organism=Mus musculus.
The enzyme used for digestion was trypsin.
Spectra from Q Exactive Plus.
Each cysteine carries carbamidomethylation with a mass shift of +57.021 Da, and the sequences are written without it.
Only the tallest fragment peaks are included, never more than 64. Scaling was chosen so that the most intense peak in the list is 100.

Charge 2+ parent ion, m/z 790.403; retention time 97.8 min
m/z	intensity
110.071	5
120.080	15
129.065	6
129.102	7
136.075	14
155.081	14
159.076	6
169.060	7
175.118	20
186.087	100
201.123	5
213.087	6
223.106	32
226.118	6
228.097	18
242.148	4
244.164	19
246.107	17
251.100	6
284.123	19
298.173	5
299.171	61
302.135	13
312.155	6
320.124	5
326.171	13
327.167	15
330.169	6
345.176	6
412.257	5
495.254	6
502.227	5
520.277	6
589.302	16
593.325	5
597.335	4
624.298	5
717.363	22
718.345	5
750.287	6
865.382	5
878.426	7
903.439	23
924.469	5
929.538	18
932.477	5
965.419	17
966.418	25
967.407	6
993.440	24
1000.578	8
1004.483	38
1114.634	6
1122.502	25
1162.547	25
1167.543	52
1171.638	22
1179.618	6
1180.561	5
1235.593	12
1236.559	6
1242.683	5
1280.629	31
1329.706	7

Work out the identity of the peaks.
  175.118 y1
  929.538 y8
  1000.578 y9
  1171.638 y11
  1242.683 y12
  1329.706 y13
  251.100 b2
  320.124 b3-H2O
  223.106 a2
  136.075 imm. Y

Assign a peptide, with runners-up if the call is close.
1) SYSAGNASQLELLAR	90%
Likely also present: GQIIYTWQGANATR (2+, m/z 789.90): b2 186.087, b3 299.171, b4 412.257, y6 589.302, y7 717.363, y8 903.439, y9 1004.483, y10 1167.543, y11 1280.629